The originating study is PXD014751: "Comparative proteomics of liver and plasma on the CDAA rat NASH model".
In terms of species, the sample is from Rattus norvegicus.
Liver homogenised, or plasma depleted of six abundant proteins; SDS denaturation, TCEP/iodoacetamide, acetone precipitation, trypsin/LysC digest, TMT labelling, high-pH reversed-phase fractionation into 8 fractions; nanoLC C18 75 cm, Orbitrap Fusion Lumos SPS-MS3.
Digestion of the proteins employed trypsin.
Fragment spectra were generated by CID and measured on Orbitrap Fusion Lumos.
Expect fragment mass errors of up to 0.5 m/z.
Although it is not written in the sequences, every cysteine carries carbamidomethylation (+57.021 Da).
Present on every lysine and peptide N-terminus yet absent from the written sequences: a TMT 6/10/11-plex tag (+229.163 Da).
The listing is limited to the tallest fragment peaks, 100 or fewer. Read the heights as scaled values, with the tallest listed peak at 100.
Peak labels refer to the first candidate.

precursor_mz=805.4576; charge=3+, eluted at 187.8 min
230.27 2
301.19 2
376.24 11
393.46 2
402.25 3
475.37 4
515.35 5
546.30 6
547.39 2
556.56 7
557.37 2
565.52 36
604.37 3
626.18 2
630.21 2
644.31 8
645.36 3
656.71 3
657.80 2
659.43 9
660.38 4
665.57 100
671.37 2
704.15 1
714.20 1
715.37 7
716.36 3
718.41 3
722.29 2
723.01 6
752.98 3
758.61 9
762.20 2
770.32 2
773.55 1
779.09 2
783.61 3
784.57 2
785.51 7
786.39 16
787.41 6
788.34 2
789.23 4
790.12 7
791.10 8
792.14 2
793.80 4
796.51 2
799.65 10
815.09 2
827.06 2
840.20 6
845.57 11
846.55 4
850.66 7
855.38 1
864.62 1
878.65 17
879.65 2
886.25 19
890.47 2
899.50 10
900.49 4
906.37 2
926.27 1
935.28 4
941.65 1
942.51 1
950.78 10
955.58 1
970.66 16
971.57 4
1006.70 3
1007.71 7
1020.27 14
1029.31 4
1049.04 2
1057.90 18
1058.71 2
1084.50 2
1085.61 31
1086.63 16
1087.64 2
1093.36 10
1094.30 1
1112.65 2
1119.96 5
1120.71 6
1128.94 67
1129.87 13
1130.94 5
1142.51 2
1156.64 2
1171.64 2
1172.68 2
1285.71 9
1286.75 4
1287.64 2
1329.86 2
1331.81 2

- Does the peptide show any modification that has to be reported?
  No, none.

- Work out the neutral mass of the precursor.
  2413.351 Da; that is (m/z − 1.00728) times 3.

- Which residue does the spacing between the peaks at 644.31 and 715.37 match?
  They sit 71.06 apart, and that matches alanine (A) (residue mass 71.04).

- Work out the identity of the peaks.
  376.24 -> y1 +K; 475.37 -> y2 +V; 546.30 -> y3 +A; 659.43 -> y4 +L; 845.57 -> y6 +GE; 565.52 -> y8^2 +QR; 665.57 -> y10^2 +AE; 723.01 -> y11^2 +D; 758.61 -> y12^2 +A; 850.66 -> y14^2 +AI; 886.25 -> y15^2 +A; 950.78 -> y16^2 +E; 1057.90 -> y18^2 +TL; 402.25 -> b2 +AT; 515.35 -> b3 +L; 644.31 -> b4 +E; 715.37 -> b5 +A; 786.39 -> b6 +A; 899.50 -> b7 +I; 1085.61 -> b9 +AD; 1156.64 -> b10 +A; 1285.71 -> b11 +E; 785.51 -> b13^2 +QR; 878.65 -> b15^2 +GE; 1020.27 -> b18^2 +LAV; 970.66 -> b17^2 or b8; 799.65 -> precursor-H2O^3; 547.39 -> y3 iso1; 645.36 -> b4 iso1; 660.38 -> y4 iso1; 716.36 -> b5 iso1; 787.41 -> b6 iso1; 846.55 -> y6 iso1; 900.49 -> b7 iso1; 1086.63 -> b9 iso1; 1286.75 -> b11 iso1

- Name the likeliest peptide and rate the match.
  ATLEAAIADAEQRGELAVK - confident